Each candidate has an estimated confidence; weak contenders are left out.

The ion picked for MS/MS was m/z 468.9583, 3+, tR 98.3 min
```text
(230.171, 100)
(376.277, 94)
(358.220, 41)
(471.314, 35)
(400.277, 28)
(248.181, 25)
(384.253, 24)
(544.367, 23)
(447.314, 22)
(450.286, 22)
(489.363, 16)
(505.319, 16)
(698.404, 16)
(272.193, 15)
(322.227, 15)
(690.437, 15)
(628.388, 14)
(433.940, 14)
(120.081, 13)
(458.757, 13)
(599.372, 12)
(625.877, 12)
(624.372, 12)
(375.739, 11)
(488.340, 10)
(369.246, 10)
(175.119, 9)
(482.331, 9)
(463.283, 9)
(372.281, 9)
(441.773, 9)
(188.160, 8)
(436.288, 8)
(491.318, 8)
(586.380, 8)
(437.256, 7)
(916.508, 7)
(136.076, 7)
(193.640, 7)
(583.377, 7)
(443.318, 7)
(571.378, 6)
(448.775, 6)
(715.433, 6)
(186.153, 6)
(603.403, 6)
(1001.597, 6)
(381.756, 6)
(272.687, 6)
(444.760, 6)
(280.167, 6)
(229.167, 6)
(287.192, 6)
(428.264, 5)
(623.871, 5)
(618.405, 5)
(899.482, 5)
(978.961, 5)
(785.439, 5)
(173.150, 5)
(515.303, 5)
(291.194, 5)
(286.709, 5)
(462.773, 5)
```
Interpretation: (tmt)-RLTDSNLK(tmt)
Match confidence: very high
Alternative assignments: n/a
Modifications: a TMT 6/10/11-plex tag on the N-terminus and a TMT 6/10/11-plex tag on K8
Molecular formula: C55[13C]8H111N15[15N]2O18
Mass error: +2.0 ppm
Protein match: PHD finger protein 3 (PHF3, Q92576)
Protein positions: 942-949
Species: Homo sapiens
Peak assignments:
  376.277 y1
  489.363 y2
  603.403 y3
  690.437 y4
  193.640 b1 2+
  715.433 b4
  358.220 b4 2+
  916.508 b6
  458.757 b6 2+
  515.303 b7 2+
  586.380 y3-NH3
  482.331 b2-NH3
  583.377 b3-NH3
  698.404 b4-NH3
  785.439 b5-NH3
  899.482 b6-NH3
  463.283 prec-NH3 3+
  230.171 whole tag

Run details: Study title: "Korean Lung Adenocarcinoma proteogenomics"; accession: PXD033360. Species of origin: Homo sapiens. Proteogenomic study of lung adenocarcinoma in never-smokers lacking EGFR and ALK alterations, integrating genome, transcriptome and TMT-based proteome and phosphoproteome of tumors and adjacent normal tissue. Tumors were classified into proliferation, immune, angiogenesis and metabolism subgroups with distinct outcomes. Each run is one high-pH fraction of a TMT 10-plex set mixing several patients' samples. Experimental condition: material: lung tissue; clinical group: never-smoker lung adenocarcinoma without EGFR or ALK alteration; extract: tryptic peptides, high-pH reversed-phase fraction, global proteome; fraction: 8. Protease for the digest: trypsin. Spectra were recorded on Q Exactive using HCD fragmentation.